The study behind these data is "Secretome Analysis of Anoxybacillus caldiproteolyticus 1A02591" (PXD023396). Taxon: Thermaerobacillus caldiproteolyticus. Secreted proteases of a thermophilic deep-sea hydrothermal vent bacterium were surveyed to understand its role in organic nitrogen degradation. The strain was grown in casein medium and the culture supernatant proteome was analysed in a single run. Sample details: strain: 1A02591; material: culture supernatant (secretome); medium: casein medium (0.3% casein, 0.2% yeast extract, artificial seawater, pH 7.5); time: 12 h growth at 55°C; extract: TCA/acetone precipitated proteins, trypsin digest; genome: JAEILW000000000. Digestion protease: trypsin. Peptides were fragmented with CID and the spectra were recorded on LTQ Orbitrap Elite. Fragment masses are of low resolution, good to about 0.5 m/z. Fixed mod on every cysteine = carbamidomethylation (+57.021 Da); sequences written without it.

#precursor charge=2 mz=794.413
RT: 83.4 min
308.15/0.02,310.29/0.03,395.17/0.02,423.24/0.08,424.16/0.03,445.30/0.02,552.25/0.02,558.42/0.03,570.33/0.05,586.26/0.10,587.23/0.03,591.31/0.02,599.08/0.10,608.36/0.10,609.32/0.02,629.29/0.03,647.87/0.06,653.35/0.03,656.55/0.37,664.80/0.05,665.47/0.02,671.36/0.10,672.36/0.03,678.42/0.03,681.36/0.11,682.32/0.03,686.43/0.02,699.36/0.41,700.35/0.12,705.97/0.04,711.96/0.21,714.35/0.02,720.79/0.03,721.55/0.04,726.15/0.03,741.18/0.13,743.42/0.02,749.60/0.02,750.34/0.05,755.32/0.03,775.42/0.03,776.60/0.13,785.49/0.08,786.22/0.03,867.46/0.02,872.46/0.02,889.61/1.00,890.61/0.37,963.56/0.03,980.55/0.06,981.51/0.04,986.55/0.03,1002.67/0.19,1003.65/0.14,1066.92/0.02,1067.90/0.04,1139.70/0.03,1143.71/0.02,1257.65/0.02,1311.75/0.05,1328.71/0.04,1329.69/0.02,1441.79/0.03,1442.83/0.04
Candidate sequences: {"FEN[Deamidated]GHLPAIYNALK": "98%"}
PTMs: deamidation on N3
Elemental formula: C74H110N18O21
Monoisotopic mass: 1586.8093 Da
Explained intensity: 77%
Cleavages seen: 11 of 13
Taxon: Thermaerobacillus caldiproteolyticus
Observed mass: 1586.811 Da
Fragment annotation:
* 445.30 = y4
* 558.42 = a5
* 586.26 = b5
* 587.23 = b5 isotope
* 591.31 = y5-NH3
* 599.08 = y11 2+
* 608.36 = y5
* 609.32 = y5 isotope
* 656.55 = y12 2+
* 671.36 = a6
* 681.36 = b6-H2O
* 699.36 = b6
* 700.35 = b6 isotope
* 711.96 = y13-H2O 2+
* 721.55 = y6
* 775.42 = y7-NH3
* 785.49 = precursor-H2O 2+
* 867.46 = b8
* 872.46 = y8-NH3
* 889.61 = y8
* 890.61 = y8 isotope
* 963.56 = b9-NH3
* 980.55 = b9
* 981.51 = b9 isotope
* 1002.67 = y9
* 1003.65 = y9 isotope
* 1139.70 = y10
* 1143.71 = b10
* 1257.65 = b11
* 1311.75 = y12
* 1328.71 = b12
* 1329.69 = b12 isotope
* 1441.79 = b13